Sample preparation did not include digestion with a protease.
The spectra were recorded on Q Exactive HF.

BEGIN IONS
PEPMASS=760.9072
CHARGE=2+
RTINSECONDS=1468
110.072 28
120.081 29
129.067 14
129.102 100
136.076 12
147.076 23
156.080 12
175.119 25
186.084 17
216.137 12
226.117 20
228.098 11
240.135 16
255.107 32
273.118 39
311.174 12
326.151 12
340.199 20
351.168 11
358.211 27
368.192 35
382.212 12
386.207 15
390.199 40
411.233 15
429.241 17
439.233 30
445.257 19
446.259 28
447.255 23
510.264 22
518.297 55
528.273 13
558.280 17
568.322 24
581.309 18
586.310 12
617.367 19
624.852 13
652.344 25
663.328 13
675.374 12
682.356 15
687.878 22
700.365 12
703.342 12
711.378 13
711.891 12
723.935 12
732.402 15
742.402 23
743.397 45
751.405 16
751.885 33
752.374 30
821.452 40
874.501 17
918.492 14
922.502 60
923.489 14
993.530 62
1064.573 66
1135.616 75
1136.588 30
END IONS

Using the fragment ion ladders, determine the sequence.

For precursor m/z 760.9072 and charge 2+: neutral mass 1519.800 Da.

y series from the C-terminal end, starting value H2O + H+ (19.018):
y1 147.076: +128.058 = Q
y3 390.199: +243.123 = a gap, perhaps D + K, or R + S
y4 518.297: +128.098 = K
y5 617.367: +99.070 = V
y7 821.452: +204.085 = a gap, perhaps F + G
y8 922.502: +101.050 = T
y9 993.530: +71.028 = A
y10 1064.573: +71.043 = A
y11 1135.616: +71.043 = A
Last y ion to whole peptide (MH+): 385.19 = an unresolved gap

We read the b series from the N-terminus, starting from a proton (1.007):
b 129.067: +128.060 = a gap, perhaps Q, or A + G
b 186.084: +57.017 = G
b 273.118: +87.034 = S
b 386.207: +113.089 = L/I
b 528.273: +142.066 = possibly A + A
b 700.365: +172.092 = a gap, perhaps A + T

So far the sequence reads [128.060]GSLAAAT[204.085]VK[243.123]Q, with masses in place of the unread parts. L = Leu or Ile.

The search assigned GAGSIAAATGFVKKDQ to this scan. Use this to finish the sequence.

128.060 = GA (calculated 128.059)
204.085 = GF (calculated 204.090)
243.123 = KD (calculated 243.122)
The peptide's calculated mass is 1519.799 Da.

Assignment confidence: confident, 99%
Ion assignments: 120.081 (imm F) | 129.067 (b2) | 147.076 (y1) | 186.084 (b3) | 255.107 (b4-H2O) | 273.118 (b4) | 358.211 (a5) | 368.192 (b5-H2O) | 386.207 (b5) | 390.199 (y3) | 439.233 (b6-H2O) | 510.264 (b7-H2O) | 518.297 (y4) | 528.273 (b7) | 581.309 (b8-H2O) | 617.367 (y5) | 624.852 (y12²⁺) | 682.356 (b9-H2O) | 687.878 (b15²⁺) | 700.365 (b9) | 732.402 (y15²⁺) | 821.452 (y7) | 922.502 (y8) | 993.530 (y9) | 1064.573 (y10) | 1135.616 (y11)